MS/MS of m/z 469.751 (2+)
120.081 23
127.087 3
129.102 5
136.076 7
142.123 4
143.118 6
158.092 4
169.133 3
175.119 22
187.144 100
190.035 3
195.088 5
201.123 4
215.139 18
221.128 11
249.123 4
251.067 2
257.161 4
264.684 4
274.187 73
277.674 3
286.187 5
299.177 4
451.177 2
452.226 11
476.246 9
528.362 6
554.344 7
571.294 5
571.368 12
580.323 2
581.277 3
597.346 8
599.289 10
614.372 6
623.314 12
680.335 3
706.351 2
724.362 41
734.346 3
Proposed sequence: TLTFSDVR [0.99]
PTMs: none
Protein match: K Homology domain-containing protein (PTSG_00962, F2TY00)
Protein positions: 427-434
Species: Salpingoeca rosetta
Precursor neutral mass: 937.487 Da
Residues whose order the peaks leave open: T1-L2, S5-D6
Peak identities:
120.081 immonium F
158.092 y1-NH3
175.119 y1
187.144 a2
215.139 b2
221.128 int TF-CO
249.123 int TF
257.161 y2-NH3
274.187 y2
476.246 y4
623.314 y5
706.351 y6-H2O
724.362 y6

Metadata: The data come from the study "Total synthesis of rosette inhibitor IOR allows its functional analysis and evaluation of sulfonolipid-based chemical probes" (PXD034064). The protease used was trypsin.